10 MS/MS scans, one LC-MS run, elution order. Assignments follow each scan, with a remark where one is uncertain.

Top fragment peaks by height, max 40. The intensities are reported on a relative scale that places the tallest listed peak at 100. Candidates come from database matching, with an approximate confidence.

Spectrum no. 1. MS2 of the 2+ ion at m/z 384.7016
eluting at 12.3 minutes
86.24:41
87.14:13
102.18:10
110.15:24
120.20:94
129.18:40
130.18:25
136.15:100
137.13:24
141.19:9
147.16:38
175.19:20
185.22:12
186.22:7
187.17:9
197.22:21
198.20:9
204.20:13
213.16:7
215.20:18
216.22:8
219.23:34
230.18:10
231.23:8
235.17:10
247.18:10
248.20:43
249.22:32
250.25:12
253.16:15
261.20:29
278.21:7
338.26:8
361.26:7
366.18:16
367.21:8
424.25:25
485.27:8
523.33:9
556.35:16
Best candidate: not identified

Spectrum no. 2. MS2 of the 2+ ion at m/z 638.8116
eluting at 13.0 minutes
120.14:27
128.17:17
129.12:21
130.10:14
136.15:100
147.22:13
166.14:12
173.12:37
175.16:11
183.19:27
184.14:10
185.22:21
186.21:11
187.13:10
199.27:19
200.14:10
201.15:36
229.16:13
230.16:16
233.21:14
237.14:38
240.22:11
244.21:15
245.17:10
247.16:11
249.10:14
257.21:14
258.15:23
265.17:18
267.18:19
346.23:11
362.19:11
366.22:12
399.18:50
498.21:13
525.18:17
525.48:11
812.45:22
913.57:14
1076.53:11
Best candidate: not identified

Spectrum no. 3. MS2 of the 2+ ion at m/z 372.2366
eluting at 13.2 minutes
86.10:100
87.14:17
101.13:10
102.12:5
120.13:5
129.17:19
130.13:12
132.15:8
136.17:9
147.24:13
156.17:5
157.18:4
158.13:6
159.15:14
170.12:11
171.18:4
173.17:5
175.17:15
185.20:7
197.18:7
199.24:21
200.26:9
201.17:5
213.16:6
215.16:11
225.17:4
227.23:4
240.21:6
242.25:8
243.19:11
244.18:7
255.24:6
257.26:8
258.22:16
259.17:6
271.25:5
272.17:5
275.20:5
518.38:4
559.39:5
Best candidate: unknown

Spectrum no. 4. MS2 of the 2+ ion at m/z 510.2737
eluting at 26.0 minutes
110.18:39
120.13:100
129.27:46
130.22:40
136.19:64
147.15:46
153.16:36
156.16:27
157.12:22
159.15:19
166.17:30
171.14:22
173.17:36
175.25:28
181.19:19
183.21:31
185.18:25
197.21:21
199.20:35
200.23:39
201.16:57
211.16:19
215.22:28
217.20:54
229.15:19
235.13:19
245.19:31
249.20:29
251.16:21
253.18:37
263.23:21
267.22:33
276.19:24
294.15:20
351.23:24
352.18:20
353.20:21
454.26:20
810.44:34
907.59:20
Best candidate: not identified

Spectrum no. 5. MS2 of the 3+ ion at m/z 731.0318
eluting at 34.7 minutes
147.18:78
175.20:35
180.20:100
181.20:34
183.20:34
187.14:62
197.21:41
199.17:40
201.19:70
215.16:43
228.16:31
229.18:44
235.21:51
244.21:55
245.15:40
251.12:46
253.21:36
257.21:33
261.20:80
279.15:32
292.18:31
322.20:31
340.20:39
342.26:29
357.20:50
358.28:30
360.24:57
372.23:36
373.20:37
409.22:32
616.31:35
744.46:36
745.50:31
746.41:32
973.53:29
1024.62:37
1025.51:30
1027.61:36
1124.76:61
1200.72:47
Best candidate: no peptide assigned

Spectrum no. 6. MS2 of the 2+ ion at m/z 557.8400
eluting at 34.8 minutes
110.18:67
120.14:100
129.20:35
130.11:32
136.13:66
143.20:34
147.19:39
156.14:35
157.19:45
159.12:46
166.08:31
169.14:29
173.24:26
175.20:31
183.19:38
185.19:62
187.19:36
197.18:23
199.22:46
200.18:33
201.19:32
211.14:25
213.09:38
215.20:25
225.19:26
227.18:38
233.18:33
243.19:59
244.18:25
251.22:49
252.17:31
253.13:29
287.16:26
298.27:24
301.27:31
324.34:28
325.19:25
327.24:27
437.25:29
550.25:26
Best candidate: unknown

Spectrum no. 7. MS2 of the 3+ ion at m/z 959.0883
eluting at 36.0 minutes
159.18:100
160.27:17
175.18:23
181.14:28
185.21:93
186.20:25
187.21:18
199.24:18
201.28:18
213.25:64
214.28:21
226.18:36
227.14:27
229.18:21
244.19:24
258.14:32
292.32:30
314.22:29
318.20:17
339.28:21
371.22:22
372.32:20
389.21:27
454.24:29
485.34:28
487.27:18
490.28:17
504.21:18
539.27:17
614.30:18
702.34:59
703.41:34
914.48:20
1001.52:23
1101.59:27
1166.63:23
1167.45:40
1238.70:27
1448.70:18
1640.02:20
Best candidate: unassigned

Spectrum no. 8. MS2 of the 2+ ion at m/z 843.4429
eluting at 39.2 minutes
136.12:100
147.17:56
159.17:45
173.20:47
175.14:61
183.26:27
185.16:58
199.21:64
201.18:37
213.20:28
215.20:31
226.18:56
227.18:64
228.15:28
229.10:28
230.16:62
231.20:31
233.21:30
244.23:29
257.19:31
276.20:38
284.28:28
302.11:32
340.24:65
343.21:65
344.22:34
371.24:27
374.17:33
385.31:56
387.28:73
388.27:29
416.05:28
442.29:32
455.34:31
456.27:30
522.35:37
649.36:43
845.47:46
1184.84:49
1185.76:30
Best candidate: [Gln->pyro-Glu]-QDFQPQNPILHPLR (85%)
PTMs: cyclisation to pyroglutamate on the N-terminus | Precursor error: +1.6 ppm
Assignments:
136.12:100 unknown
147.17:56 unknown
159.17:45 unknown
173.20:47 unknown
175.14:61 y1
183.26:27 unknown
185.16:58 unknown
199.21:64 a2
201.18:37 unknown
213.20:28 unknown
215.20:31 unknown
226.18:56 unknown
227.18:64 b2
228.15:28 unknown
229.10:28 unknown
230.16:62 unknown
231.20:31 unknown
233.21:30 unknown
244.23:29 unknown
257.19:31 unknown
276.20:38 unknown
284.28:28 unknown
302.11:32 unknown
340.24:65 unknown
343.21:65 unknown
344.22:34 unknown
371.24:27 unknown
374.17:33 b3
385.31:56 y3
387.28:73 unknown
388.27:29 unknown
416.05:28 unknown
442.29:32 unknown
455.34:31 unknown
456.27:30 unknown
522.35:37 y4
649.36:43 unknown
845.47:46 y7
1184.84:49 y10
1185.76:30 y10 M+1

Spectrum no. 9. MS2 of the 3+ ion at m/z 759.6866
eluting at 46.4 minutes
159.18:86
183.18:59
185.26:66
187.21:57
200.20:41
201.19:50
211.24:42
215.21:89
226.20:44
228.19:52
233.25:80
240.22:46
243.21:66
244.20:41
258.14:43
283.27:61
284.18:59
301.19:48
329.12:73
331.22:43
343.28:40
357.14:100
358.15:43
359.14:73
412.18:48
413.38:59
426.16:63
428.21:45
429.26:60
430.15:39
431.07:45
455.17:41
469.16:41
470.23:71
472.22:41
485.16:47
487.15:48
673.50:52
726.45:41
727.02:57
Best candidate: unassigned

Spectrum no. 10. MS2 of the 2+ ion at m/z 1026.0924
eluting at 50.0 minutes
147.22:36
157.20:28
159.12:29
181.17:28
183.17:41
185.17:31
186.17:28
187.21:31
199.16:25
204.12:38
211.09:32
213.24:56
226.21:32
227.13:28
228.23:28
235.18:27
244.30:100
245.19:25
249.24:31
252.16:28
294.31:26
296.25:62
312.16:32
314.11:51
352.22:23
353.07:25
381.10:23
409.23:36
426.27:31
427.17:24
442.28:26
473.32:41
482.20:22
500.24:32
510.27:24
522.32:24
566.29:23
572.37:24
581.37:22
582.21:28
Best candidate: unidentified

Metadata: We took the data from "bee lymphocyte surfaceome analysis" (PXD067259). The sample under study is from Apis mellifera. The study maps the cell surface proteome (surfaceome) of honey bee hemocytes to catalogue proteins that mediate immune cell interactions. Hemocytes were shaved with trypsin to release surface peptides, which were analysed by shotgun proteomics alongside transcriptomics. The sample: material: hemocytes; extract: cell-surface tryptic shaving peptides. For digestion, trypsin was used. Instrument: Orbitrap Exploris 240, HCD. MS2 resolution: low (0.5 m/z tolerance).